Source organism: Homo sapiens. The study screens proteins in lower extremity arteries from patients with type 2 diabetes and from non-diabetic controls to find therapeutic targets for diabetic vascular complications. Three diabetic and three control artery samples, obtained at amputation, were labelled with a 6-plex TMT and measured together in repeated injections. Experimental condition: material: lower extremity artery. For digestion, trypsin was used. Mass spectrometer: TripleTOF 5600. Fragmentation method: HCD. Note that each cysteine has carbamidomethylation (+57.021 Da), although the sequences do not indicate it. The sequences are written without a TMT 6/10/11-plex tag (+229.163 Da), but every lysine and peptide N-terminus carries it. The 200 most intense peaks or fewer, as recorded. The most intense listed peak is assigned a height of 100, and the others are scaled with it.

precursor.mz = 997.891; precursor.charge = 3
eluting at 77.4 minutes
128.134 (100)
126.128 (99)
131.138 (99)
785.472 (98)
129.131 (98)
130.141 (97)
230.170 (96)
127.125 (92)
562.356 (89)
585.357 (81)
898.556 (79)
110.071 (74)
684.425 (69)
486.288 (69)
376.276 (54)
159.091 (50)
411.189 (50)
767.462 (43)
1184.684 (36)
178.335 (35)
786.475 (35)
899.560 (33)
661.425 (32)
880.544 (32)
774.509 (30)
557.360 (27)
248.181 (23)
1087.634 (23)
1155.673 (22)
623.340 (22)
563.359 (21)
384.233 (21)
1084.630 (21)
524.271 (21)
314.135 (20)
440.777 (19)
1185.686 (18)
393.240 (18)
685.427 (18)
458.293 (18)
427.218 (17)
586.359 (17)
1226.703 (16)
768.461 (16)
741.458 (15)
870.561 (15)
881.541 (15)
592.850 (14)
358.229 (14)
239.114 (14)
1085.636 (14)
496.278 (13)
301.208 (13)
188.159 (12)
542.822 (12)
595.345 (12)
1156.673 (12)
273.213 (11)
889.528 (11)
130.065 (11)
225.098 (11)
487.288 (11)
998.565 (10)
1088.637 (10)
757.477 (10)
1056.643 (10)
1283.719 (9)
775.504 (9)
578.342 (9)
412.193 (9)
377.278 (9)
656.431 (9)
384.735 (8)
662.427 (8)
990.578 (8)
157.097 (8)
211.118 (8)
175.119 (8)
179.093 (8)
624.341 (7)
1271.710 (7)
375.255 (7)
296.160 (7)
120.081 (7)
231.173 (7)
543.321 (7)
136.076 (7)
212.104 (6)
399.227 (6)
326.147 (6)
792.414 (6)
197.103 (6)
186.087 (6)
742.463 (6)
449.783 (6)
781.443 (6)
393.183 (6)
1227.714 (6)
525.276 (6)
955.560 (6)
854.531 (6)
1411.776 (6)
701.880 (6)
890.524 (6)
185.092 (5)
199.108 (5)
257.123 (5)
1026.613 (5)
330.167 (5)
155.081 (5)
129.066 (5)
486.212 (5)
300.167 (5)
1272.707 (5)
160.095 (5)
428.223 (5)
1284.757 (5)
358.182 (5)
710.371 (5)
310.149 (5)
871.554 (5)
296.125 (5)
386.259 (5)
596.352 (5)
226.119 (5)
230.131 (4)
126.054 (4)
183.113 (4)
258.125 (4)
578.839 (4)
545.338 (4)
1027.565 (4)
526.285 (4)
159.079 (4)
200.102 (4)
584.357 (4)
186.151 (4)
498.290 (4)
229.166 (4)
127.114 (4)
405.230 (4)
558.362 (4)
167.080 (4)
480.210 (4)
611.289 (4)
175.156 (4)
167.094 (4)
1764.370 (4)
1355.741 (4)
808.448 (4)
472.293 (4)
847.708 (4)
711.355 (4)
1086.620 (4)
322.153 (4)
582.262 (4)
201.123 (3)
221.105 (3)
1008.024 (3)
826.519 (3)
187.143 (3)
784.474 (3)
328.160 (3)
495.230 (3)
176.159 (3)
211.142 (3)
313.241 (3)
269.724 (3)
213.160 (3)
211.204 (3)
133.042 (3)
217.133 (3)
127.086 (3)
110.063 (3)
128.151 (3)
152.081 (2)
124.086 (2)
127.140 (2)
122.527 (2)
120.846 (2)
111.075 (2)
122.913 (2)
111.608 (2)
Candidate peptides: {"AGQVVTIWAAGAGATHSPPTDLVWK": "99%"}
Molecular formula: C132[13C]8H217N33[15N]2O37 | Calculated monoisotopic mass: 2990.6384 Da | Protein match: Prelamin-A/C (LMNA, P02545) | Protein positions: 491-515 | Protein's organism: Homo sapiens | Order taken from the database: A12-G13, A14-H16
Peak annotations:
y1: 376.276
y2: 562.356
y3: 661.425
y4: 774.509
y5: 889.528
y6: 990.578
y7: 1087.634
y8: 1184.684
y8^2+: 592.850
y9: 1271.710
b1: 301.208
b2: 358.229
b3: 486.288
b4: 585.357
b5: 684.425
b6: 785.472
b7: 898.556
b8: 1084.630
b9: 1155.673
b10: 1226.703
b11: 1283.719
b13: 1411.776
y4-NH3: 757.477
b6-H2O: 767.462
b7-H2O: 880.544
a1: 273.213
a3: 458.293
a4: 557.360
a5: 656.431
a7: 870.561
a8: 1056.643
internal AG: 129.066
internal SP-CO: 157.097
internal SP-H2O: 167.080
internal VT-H2O: 183.113
internal SP: 185.092
internal GQ: 186.087
internal HS-CO: 197.103
internal PT: 199.108
internal AAG: 200.102
internal VT: 201.123
internal TH-CO: 211.118
internal LV: 213.160
internal TH-H2O: 221.105
internal HS: 225.098
internal WA-CO: 230.131
internal TH: 239.114
internal AGAG: 257.123
internal WA: 258.125
internal PTD-H2O: 296.125
internal PPT: 296.160
internal ATH: 310.149
internal PTD: 314.135
internal HSP: 322.153
internal THS: 326.147
internal TDL: 330.167
internal PPTD: 411.189
internal PTDL: 427.218
internal PPTDL: 524.271
internal PTDLV: 526.285
internal PPTDLV: 623.340
immonium H: 110.071
immonium W: 159.091
tag ion: 230.170
tag reporter: 126.128
tag reporter: 127.125
tag reporter: 127.140
tag reporter: 128.134
tag reporter: 129.131
tag reporter: 130.141
tag reporter: 131.138
immonium H M+1: 111.075
immonium W M+1: 160.095
tag ion M+1: 231.173
y1 M+1: 377.278
internal PPTD M+1: 412.193
internal PTDL M+1: 428.223
b3 M+1: 487.288
internal PPTDL M+1: 525.276
a4 M+1: 558.362
y2 M+1: 563.359
b4 M+1: 586.359
internal PPTDLV M+1: 624.341
y3 M+1: 662.427
b5 M+1: 685.427
b6-H2O M+1: 768.461
b6 M+1: 786.475
b7-H2O M+1: 881.541
y5 M+1: 890.524
b7 M+1: 899.560
b8 M+1: 1085.636
y7 M+1: 1088.637
b9 M+1: 1156.673
y8 M+1: 1185.686
b10 M+1: 1227.714
y9 M+1: 1272.707